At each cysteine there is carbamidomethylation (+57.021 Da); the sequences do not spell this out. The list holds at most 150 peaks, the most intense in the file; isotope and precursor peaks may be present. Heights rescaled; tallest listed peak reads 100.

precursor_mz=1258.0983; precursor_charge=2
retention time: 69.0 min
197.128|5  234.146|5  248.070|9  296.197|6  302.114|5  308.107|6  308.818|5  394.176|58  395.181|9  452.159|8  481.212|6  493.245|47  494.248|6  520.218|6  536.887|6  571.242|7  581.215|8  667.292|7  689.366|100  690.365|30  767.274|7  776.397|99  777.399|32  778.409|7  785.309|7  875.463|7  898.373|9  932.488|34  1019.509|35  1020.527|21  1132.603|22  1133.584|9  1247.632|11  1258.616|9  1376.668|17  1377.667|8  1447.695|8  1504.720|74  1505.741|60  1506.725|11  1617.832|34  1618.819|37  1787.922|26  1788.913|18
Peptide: SCFGFEGLLGAEDLSGVSPVVCSK, probability 99%
Elemental formula: C109H171N27O37S2
Monoisotopic mass: 2514.1771 Da
Matched intensity: 80%
Cleavages seen: 17 of 23
Stretches of unproven order: S1-C2, F3-G4, F5-E6, G7-L8, P19-V20, S23-K24
Peak assignments:
- y2, 234.15
- y3, 394.18
- y4, 493.25
- y6, 689.37
- y7, 776.40
- y8, 875.46
- y9, 932.49
- y10, 1019.51
- y11, 1132.60
- y12, 1247.63
- y13, 1376.67
- y14, 1447.70
- y15, 1504.72
- y16, 1617.83
- y18, 1787.92
- b2, 248.07
- b4, 452.16
- b8, 898.37
- b5-H2O, 581.22
- b7-H2O, 767.27
- int(PV), 197.13
- int(PVV), 296.20
- int(CF), 308.11
- int(FGFE), 481.21
- y3 13C, 395.18
- y4 13C, 494.25
- y6 13C, 690.37
- y7 13C, 777.40
- y7 13C2, 778.41
- y13 13C, 1377.67
- y18 13C, 1788.91

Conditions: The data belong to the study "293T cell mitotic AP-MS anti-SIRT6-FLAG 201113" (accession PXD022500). Organism of origin: Homo sapiens. Sample details: strain: HEK293T; material: cells; treatment: paclitaxel (mitotic arrest); time: mitosis; medium: DMEM with 10% fetal bovine serum; extract: anti-FLAG immunoprecipitation, in-gel digest. enzyme=trypsin. Acquired on Q Exactive HF with HCD.